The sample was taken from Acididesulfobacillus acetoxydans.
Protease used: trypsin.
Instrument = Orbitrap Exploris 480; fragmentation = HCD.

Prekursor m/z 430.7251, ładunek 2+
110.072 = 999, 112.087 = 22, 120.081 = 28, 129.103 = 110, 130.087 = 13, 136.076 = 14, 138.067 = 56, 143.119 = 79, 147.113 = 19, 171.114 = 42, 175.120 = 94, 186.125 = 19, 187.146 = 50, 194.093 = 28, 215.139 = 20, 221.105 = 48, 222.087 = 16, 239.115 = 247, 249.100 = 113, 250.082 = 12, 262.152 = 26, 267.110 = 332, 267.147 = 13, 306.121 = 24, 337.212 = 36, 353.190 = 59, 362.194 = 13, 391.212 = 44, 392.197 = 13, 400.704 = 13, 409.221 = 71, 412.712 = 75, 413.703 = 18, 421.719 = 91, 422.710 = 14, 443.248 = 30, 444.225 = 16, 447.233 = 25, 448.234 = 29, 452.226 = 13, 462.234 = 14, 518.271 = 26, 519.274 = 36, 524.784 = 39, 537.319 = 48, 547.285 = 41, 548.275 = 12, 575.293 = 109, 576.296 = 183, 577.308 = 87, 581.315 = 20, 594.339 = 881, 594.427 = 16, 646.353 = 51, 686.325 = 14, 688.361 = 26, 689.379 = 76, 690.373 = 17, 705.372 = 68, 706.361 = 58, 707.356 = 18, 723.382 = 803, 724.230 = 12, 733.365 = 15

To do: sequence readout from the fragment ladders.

With a charge of 2+, the precursor at m/z 430.7251 amounts to 859.436 Da as a neutral molecule.

The y ladder begins at 19.018 (water plus a proton) and is read from the C-terminus:
y1 175.120: +156.102 = R
y2 262.152: +87.032 = S
y3 409.221: +147.069 = F
y4 537.319: +128.098 = K
y5 594.339: +57.020 = G
y6 723.382: +129.043 = E
End of the y ladder to MH+: 137.06 = H

From the N-terminus, the b series, with one proton (1.007) as its origin:
b2 267.110: +266.103 = tentatively E + H, order unknown
b4 452.226: +185.116 = tentatively G + K, order unknown
b6 686.325: +234.099 = tentatively A + Y, or F + S, or H + P, order unknown
What remains between the final b ion and the whole peptide (MH+, less water)? 156.11 = R

Peptide: HEGKFSR | calculated mass: 859.430 Da.

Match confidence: almost certain
Peak assignments:
mz,ion
110.07,imm H
112.09,imm R-NH3
120.08,imm F
175.12,y1
186.13,int. GK
239.12,a2
249.10,b2-H2O
262.15,y2
267.11,b2
306.12,b3-H2O
353.19,y6-H2O^2
362.19,y6^2
391.21,y3-H2O
392.20,y3-NH3
409.22,y3
421.72,parent-H2O^2
452.23,b4
462.23,int. EGKF
537.32,y4
577.31,y5-NH3
594.34,y5
686.33,b6
705.37,y6-H2O
706.36,y6-NH3
723.38,y6